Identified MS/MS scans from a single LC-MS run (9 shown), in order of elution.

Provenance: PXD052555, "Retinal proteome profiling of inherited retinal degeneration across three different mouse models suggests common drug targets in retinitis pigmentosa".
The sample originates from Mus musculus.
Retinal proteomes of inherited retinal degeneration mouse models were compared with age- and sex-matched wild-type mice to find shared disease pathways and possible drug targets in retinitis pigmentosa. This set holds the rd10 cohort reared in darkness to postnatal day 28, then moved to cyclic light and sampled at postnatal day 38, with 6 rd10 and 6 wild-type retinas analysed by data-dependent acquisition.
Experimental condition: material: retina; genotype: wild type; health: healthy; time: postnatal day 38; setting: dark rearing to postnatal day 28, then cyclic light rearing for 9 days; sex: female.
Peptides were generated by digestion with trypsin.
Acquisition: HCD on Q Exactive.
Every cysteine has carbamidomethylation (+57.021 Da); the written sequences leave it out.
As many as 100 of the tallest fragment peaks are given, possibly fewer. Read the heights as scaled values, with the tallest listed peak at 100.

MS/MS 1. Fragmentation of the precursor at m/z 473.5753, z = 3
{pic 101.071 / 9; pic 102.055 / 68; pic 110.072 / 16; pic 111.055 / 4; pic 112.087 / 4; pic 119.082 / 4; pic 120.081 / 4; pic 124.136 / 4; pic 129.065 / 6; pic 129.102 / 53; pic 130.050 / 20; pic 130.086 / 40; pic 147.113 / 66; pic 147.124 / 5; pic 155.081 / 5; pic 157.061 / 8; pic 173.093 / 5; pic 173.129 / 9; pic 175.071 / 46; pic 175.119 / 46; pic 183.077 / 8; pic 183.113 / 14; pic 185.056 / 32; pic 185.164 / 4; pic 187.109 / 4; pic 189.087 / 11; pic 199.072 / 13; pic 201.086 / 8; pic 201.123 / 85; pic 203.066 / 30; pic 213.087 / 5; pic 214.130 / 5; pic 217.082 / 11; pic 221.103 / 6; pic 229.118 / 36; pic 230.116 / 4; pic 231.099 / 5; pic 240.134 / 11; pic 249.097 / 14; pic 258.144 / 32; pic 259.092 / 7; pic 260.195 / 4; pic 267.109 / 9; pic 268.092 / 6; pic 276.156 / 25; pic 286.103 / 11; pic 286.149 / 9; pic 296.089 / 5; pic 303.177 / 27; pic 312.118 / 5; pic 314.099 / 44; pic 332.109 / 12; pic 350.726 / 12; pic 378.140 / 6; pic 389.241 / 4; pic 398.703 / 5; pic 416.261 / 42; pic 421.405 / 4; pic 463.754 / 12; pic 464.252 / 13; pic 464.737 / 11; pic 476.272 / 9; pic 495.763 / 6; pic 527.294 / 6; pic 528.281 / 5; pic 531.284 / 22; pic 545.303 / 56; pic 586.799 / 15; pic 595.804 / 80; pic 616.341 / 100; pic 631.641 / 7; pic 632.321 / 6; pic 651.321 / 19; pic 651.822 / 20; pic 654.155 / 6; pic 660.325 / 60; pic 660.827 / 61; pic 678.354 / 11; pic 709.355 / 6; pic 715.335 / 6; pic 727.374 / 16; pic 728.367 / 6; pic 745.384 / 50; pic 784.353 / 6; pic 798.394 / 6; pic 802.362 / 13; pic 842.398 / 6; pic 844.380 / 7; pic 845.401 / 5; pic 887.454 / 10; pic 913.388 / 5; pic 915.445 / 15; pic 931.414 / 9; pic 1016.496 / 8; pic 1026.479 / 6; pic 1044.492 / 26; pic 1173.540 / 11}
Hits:
  VEEAQRTESIEK, probability 99%
Matched peaks: 101.071 [imm Q], 102.055 [imm E], 112.087 [imm R-NH3], 129.102 [y1-H2O], 130.086 [y1-NH3], 147.113 [y1], 201.123 [a2], 229.118 [b2], 258.144 [y2-H2O], 276.156 [y2], 389.241 [y3], 398.703 [b7-H2O(2+)], 476.272 [y4], 495.763 [y8(2+)], 531.284 [y9(2+)], 586.799 [y10-H2O(2+)], 595.804 [y10(2+)], 651.321 [y11-H2O(2+)], 651.822 [y11-H2O(2+)+i], 660.325 [y11(2+)], 660.827 [y11(2+)+i]
Probably co-isolated: DSEAELQR (2+, m/z 474.23): 175.119 [y1], 203.066 [b2], 303.177 [y2], 332.109 [b3], 416.261 [y3], 545.303 [y4], 616.341 [y5], 745.384 [y6]

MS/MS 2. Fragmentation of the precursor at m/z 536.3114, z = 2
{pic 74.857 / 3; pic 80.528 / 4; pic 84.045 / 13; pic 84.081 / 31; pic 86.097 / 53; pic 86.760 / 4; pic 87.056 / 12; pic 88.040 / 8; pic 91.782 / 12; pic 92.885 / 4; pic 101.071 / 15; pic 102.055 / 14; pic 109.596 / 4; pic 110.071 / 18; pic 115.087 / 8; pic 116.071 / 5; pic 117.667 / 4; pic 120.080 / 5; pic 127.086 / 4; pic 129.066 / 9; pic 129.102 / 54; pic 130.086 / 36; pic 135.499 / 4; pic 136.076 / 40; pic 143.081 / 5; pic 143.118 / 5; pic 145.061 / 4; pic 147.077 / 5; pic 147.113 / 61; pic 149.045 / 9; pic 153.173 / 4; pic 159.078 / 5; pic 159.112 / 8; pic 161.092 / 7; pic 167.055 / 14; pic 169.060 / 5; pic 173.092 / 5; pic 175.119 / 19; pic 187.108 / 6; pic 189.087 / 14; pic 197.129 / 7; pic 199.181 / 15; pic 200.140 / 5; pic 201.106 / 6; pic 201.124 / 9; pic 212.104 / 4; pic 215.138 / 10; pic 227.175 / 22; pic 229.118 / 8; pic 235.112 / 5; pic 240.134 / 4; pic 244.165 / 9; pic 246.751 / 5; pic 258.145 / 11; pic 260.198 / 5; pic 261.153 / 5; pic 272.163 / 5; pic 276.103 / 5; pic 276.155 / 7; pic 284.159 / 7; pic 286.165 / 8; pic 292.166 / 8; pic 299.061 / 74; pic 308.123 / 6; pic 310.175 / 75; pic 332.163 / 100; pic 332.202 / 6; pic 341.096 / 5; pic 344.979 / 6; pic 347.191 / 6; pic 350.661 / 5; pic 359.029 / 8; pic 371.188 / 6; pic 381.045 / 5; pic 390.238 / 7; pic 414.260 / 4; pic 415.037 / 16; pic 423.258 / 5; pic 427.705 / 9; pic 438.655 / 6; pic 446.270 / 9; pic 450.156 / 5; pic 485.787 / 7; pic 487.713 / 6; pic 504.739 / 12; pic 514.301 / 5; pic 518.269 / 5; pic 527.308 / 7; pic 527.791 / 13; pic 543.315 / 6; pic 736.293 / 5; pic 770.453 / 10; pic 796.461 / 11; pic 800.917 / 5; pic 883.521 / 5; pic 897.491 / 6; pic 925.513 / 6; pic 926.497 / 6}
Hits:
  TSLARPVAEK, probability 99%
Matched peaks: 84.045 [imm E-H2O], 84.081 [imm K-NH3], 86.097 [imm L/I], 102.055 [imm E], 129.102 [y1-H2O], 130.086 [y1-NH3], 147.113 [y1], 161.092 [a2], 189.087 [b2], 258.145 [y2-H2O], 272.163 [y5(2+)], 276.155 [y2], 284.159 [b3-H2O], 347.191 [y3], 485.787 [y9(2+)], 527.308 [prec-H2O(2+)], 527.791 [prec-NH3(2+)], 543.315 [y5], 770.453 [y7], 796.461 [b8], 883.521 [y8], 925.513 [b9]

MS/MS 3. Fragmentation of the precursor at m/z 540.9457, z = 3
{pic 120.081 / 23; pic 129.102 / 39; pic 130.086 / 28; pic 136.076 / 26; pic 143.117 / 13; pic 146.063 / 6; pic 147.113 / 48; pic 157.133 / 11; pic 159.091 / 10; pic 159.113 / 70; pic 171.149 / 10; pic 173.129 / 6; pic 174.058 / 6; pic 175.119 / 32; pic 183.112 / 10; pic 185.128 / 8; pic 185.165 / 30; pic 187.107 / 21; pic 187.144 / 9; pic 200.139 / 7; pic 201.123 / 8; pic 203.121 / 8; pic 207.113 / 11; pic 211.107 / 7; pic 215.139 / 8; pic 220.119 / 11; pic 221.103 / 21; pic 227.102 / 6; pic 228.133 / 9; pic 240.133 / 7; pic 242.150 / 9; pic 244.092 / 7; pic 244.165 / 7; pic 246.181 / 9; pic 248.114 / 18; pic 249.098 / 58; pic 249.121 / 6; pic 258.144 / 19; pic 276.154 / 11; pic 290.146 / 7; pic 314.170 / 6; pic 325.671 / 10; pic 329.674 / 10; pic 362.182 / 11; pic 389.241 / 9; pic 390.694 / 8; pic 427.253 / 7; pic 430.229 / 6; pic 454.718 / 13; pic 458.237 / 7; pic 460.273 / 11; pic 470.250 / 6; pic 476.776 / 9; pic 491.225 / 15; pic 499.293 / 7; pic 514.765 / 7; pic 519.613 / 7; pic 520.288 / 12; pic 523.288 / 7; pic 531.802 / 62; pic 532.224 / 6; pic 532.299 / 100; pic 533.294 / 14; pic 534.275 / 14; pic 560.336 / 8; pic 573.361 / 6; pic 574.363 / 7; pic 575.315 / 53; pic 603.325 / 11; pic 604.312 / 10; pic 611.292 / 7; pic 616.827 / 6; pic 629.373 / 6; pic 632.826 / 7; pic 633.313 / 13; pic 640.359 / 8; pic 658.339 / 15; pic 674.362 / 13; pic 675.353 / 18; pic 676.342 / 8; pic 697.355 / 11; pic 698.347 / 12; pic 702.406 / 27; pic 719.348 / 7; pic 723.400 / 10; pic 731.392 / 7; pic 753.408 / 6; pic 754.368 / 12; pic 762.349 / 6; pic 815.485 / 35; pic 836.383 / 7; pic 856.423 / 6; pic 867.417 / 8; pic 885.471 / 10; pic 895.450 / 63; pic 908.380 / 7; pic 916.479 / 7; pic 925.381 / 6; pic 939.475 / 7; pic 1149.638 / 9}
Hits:
  LNEDPEGSRITYVK, probability 90%
Matched peaks: 129.102 [y1-H2O], 130.086 [y1-NH3], 136.076 [imm Y], 147.113 [y1], 200.139 [a2], 211.107 [b2-NH3], 228.133 [b2], 246.181 [y2], 575.315 [y10(2+)], 632.826 [y11(2+)], 697.355 [y12(2+)], 754.368 [y13(2+)], 1149.638 [y10]
Probably co-isolated: QHIELALEK (2+, m/z 540.81): 276.154 [y2], 389.241 [y3], 460.273 [y4], 573.361 [y5], 702.406 [y6], 815.485 [y7]

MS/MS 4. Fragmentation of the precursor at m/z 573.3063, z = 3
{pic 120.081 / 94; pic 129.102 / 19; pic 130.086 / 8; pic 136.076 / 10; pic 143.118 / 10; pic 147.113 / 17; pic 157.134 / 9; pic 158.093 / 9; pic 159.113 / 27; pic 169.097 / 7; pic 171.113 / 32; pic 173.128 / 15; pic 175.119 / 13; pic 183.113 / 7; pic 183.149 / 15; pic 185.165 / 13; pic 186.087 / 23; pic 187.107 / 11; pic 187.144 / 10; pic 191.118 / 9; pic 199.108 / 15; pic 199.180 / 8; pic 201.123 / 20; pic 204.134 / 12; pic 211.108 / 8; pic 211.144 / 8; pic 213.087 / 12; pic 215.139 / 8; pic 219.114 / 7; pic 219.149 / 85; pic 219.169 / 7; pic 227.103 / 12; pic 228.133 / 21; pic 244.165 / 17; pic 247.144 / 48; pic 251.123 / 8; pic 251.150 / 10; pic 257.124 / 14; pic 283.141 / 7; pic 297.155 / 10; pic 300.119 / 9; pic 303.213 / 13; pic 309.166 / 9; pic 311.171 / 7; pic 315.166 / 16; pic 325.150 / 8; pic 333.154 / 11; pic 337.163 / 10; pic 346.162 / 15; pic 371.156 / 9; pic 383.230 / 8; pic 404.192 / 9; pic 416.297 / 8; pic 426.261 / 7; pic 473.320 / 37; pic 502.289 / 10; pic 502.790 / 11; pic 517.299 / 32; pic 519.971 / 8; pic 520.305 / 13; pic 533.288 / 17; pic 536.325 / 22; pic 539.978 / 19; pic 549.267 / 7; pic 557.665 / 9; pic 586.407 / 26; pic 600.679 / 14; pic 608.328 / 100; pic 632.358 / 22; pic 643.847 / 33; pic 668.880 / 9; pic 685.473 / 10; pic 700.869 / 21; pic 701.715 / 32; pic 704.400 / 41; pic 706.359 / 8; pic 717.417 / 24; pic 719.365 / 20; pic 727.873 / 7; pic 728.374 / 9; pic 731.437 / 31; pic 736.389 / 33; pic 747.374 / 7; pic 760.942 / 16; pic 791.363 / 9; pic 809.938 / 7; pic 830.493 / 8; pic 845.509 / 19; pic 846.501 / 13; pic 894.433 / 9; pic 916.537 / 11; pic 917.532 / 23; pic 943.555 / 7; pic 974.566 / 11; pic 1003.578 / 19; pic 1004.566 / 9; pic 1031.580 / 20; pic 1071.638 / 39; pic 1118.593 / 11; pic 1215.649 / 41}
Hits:
  VFANAPDSACVIGLRK, probability 99%
Matched peaks: 120.081 [imm F], 129.102 [y1-H2O], 130.086 [y1-NH3], 147.113 [y1], 219.149 [a2], 247.144 [b2], 257.124 [int. ANA], 283.141 [int. NAP], 300.119 [int. PDS], 303.213 [y2], 333.154 [int. FAN], 371.156 [int. APDS], 404.192 [int. FANA], 416.297 [y3], 473.320 [y4], 502.289 [y9(2+)], 502.790 [y9(2+)+i], 586.407 [y5], 608.328 [y11(2+)], 643.847 [y12(2+)], 685.473 [y6], 700.869 [y13(2+)], 727.873 [y14-NH3(2+)], 728.374 [y14-NH3(2+)+i], 736.389 [y14(2+)], 845.509 [y7], 916.537 [y8], 1003.578 [y9], 1118.593 [y10], 1215.649 [y11]

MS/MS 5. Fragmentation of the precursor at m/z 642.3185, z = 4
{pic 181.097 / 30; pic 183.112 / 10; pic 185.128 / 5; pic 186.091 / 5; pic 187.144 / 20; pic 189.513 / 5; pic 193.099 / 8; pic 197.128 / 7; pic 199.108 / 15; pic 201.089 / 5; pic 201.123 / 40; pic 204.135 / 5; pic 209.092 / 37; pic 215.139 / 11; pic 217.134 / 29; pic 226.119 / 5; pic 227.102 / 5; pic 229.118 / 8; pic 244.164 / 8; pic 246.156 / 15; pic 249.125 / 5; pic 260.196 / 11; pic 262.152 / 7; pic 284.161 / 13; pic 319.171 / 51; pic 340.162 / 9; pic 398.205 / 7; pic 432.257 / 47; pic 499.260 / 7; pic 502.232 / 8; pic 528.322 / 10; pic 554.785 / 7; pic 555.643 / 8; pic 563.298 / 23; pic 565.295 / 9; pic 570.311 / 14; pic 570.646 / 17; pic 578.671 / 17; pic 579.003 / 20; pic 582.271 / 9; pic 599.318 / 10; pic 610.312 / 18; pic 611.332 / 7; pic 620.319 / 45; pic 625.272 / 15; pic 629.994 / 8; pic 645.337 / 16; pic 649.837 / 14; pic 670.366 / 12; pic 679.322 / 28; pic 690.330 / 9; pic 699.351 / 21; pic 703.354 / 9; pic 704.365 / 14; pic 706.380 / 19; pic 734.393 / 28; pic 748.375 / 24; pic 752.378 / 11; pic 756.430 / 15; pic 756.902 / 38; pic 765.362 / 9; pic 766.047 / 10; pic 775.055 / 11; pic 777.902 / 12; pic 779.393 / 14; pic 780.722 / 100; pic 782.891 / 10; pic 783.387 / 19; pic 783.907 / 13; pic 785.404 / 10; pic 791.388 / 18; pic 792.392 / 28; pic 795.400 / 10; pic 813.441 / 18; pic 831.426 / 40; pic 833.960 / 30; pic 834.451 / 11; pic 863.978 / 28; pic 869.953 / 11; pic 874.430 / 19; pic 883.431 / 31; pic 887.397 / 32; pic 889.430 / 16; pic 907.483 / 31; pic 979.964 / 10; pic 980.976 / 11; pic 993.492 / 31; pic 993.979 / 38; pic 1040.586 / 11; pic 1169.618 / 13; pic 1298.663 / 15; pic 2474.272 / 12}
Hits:
  EPPFYRDPGTSRPVPSYGMLGSR, probability 99%
Matched peaks: 199.108 [a2], 209.092 [b2-H2O], 227.102 [b2], 262.152 [y2], 284.161 [int. VPS], 319.171 [y3], 432.257 [y4], 499.260 [int. PGTSR], 563.298 [y5], 582.271 [int. FYRD], 620.319 [y6], 679.322 [int. PFYRD], 699.351 [y19(3+)], 748.375 [y20(3+)], 765.362 [y7-H2O], 780.722 [y21(3+)], 782.891 [y15(2+)], 783.387 [y7], 791.388 [b14-H2O(2+)], 831.426 [y16(2+)], 883.431 [b16-H2O(2+)], 887.397 [b7-H2O], 993.492 [b18-H2O(2+)], 993.979 [b18-NH3(2+)]

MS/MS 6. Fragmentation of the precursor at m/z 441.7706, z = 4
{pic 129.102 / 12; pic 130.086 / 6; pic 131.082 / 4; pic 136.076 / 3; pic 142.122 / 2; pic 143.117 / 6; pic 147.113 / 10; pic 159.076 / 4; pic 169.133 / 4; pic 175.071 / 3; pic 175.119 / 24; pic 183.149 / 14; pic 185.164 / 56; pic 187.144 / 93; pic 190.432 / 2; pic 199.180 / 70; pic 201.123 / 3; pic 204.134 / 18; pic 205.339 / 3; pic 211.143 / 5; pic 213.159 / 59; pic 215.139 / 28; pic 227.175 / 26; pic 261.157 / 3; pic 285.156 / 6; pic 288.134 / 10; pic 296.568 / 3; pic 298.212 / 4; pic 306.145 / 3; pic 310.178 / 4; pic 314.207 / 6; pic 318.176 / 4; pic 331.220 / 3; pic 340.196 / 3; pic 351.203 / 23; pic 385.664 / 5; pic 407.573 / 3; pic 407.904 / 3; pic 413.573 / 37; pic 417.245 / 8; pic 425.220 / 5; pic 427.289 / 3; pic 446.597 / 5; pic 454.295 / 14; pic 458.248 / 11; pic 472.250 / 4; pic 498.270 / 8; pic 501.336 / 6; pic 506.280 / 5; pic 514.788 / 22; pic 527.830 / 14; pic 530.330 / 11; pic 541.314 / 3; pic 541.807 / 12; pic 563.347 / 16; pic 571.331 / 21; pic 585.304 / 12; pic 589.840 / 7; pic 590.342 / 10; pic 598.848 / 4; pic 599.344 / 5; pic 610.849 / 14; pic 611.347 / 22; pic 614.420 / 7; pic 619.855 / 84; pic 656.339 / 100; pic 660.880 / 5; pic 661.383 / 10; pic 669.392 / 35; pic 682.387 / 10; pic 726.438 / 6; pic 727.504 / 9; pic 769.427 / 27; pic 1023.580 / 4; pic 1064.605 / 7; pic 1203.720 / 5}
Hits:
  TLVLVPLLANNRERR, probability 99%
Matched peaks: 175.119 [y1], 187.144 [a2], 215.139 [b2], 298.212 [int. LLA], 314.207 [b3], 331.220 [y2], 413.573 [y10(3+)], 427.289 [b4], 446.597 [y11(3+)], 458.248 [y7(2+)], 506.280 [y8-NH3(2+)], 514.788 [y8(2+)], 571.331 [y9(2+)], 610.849 [y10-H2O(2+)], 611.347 [y10-NH3(2+)], 619.855 [y10(2+)], 660.880 [y11-NH3(2+)], 669.392 [y11(2+)]

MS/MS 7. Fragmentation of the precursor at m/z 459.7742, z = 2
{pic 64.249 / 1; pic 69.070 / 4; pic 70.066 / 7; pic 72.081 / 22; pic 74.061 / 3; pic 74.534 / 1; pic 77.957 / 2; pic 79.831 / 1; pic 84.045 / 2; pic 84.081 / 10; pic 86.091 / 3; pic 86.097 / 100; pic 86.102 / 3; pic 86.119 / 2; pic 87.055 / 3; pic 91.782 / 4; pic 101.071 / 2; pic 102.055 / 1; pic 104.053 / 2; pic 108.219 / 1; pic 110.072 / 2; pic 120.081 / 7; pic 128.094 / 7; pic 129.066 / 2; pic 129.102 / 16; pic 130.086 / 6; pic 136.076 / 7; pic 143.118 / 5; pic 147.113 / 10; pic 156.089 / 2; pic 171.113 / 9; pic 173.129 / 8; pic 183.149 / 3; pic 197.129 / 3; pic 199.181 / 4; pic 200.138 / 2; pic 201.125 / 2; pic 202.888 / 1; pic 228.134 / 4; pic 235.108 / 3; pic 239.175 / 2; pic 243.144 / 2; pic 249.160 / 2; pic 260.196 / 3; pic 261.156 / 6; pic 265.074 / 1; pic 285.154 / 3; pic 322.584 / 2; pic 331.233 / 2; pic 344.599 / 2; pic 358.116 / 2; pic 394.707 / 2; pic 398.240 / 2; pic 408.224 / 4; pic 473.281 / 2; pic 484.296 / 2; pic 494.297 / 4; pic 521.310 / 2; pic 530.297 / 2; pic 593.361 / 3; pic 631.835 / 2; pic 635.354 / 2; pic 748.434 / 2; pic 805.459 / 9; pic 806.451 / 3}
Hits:
  IGLNLFNK, probability 99%
Matched peaks: 84.081 [imm K-NH3], 86.097 [imm L/I], 87.055 [imm N], 120.081 [imm F], 129.102 [y1-H2O], 130.086 [y1-NH3], 143.118 [a2], 147.113 [y1], 171.113 [b2], 200.138 [int. LN-CO], 228.134 [int. LN], 243.144 [y2-H2O], 261.156 [y2], 285.154 [int. GLN], 398.240 [b4], 408.224 [y3], 494.297 [b5-NH3], 521.310 [y4], 635.354 [y5], 748.434 [y6], 805.459 [y7]

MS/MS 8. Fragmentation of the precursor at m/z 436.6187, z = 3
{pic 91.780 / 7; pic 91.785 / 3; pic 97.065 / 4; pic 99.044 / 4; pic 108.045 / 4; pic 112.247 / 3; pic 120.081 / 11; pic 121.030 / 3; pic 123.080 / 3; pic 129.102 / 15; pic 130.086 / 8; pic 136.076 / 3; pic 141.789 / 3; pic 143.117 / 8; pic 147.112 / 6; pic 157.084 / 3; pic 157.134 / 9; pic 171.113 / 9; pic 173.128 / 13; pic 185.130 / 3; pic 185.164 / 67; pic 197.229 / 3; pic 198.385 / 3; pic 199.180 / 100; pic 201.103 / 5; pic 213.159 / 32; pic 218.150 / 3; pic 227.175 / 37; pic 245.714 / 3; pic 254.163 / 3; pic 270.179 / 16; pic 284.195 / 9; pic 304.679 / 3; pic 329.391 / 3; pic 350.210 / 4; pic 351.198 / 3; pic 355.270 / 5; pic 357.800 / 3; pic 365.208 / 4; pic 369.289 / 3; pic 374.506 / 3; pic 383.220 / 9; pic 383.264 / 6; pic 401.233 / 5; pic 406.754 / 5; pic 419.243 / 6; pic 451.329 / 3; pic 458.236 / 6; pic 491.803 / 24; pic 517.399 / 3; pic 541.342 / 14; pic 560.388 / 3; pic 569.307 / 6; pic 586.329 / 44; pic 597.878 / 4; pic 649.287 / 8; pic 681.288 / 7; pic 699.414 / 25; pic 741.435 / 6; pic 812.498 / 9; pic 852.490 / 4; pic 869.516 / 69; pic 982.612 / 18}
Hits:
  IIVLGLLPRGEK, probability 90%
Matched peaks: 129.102 [y1-H2O], 130.086 [y1-NH3], 143.117 [int. LG-CO], 147.112 [y1], 171.113 [int. LG], 185.164 [int. IV-CO], 199.180 [a2], 213.159 [int. IV], 227.175 [b2], 270.179 [int. VLG], 284.195 [int. LGL], 350.210 [y6(2+)], 383.264 [int. IVLG], 406.754 [y7(2+)], 491.803 [y9(2+)], 541.342 [y10(2+)], 569.307 [y5-NH3], 586.329 [y5], 597.878 [y11(2+)], 699.414 [y6], 812.498 [y7], 852.490 [y8-NH3], 869.516 [y8], 982.612 [y9]

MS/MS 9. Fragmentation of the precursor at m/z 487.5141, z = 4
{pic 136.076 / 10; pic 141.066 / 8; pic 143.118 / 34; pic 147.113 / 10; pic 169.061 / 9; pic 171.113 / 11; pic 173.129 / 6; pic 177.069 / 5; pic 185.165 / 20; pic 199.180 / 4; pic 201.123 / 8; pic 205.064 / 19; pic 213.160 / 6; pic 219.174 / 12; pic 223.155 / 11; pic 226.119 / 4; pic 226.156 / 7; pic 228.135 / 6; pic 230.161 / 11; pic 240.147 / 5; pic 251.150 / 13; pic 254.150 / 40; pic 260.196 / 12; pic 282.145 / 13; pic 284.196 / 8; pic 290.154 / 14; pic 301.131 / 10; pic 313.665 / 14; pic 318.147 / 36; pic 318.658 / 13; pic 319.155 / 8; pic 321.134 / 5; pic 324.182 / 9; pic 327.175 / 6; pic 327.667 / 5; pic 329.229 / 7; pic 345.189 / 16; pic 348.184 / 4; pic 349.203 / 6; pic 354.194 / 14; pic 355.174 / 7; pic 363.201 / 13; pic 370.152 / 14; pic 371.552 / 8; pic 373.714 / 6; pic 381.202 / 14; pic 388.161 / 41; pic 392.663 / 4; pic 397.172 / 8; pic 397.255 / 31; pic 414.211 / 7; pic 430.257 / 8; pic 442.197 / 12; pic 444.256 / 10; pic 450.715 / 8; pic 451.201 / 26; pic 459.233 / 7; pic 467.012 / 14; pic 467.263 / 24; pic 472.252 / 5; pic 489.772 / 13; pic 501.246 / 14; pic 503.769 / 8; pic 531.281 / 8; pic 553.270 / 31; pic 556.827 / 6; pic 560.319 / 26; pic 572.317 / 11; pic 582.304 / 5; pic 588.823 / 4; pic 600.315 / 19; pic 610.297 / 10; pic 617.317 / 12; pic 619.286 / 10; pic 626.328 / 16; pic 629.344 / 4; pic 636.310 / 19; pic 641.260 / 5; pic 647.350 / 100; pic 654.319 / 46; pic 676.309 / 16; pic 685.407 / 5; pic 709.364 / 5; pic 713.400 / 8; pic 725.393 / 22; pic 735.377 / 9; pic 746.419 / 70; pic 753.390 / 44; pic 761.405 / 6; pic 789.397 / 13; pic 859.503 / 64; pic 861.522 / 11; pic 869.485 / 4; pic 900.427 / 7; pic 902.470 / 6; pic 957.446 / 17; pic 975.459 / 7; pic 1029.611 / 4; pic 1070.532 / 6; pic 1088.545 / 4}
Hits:
  EGIDRTVM(+15.99)GILVSYHIK, probability 99%
Matched peaks: 136.076 [imm Y], 143.118 [int. GI-CO], 147.113 [y1], 169.061 [b2-H2O], 171.113 [int. GI], 173.129 [int. TV-CO], 177.069 [int. M(+15.99)G-CO], 185.165 [int. LV-CO], 201.123 [int. TV], 205.064 [int. M(+15.99)G], 213.160 [int. LV], 223.155 [int. HI-CO], 251.150 [int. HI], 260.196 [y2], 282.145 [b3-H2O], 284.196 [int. GIL], 301.131 [int. YH], 318.147 [int. M(+15.99)GI], 324.182 [y5(2+)], 327.667 [b6-H2O(2+)], 370.152 [int. SYH-H2O], 373.714 [y6(2+)], 388.161 [int. SYH], 397.172 [b4-H2O], 397.255 [y3], 414.211 [int. YHI], 430.257 [y7(2+)], 450.715 [b8-H2O(2+)], 472.252 [int. DRTV], 501.246 [int. SYHI], 553.270 [b5-H2O], 556.827 [y10-CH4SO(2+)], 560.319 [y4], 588.823 [y10(2+)], 629.344 [y5-H2O], 647.350 [y5], 654.319 [b6-H2O], 746.419 [y6], 753.390 [b7-H2O], 859.503 [y7], 900.427 [b8-H2O], 957.446 [b9-H2O], 975.459 [b9], 1029.611 [y9], 1070.532 [b10-H2O], 1088.545 [b10]